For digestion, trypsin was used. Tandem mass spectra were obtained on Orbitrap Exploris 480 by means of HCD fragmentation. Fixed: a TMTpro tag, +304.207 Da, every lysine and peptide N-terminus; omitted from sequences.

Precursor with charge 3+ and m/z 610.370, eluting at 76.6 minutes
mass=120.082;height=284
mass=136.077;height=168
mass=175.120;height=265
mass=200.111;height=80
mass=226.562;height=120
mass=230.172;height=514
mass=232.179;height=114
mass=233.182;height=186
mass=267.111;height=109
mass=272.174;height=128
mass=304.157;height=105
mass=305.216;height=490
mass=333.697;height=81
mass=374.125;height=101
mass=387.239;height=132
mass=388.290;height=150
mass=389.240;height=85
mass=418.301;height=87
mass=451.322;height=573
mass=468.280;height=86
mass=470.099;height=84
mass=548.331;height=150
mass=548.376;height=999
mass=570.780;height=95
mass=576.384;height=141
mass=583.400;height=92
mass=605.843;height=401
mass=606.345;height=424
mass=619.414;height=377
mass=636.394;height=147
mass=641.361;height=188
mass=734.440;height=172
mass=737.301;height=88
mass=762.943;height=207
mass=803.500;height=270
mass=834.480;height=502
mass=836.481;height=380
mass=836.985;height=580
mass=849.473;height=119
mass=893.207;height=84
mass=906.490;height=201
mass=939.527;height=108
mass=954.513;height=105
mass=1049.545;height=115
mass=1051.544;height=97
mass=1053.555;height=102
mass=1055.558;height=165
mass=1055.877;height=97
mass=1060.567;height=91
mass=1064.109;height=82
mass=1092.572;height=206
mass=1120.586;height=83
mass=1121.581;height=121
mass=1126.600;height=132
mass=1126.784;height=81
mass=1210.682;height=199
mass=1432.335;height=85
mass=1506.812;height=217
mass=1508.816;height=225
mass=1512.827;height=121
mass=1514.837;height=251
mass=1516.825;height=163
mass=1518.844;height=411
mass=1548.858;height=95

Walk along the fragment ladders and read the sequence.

The neutral mass is 1828.088 Da for the 3+ precursor at m/z 610.370.

y ladder (C-terminus first), start = water + proton (19.018):
y1 451.322: +432.304 = K(+304.21)
y2 548.376: +97.054 = P
y3 619.414: +71.038 = A
y4 734.440: +115.026 = D
y5 849.473: +115.033 = D
y6 906.490: +57.017 = G
y7 1092.572: +186.082 = W
Last y ion to MH+: 736.52 = K(+304.21) with the terminal +304.21

Record: peptide KWGDDAPK, matched; mass 1828.066 Da, calculated.

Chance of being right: 0.99
Ions assigned: 305.216 (tag ion); 451.322 (y(1)); 548.331 (b(4)++); 548.376 (y(2)); 605.843 (b(5)++); 606.345 (b(5)++ M+1); 619.414 (y(3)); 641.361 (b(6)++); 734.440 (y(4)); 849.473 (y(5)); 906.490 (y(6)); 1092.572 (y(7)); 1210.682 (b(5))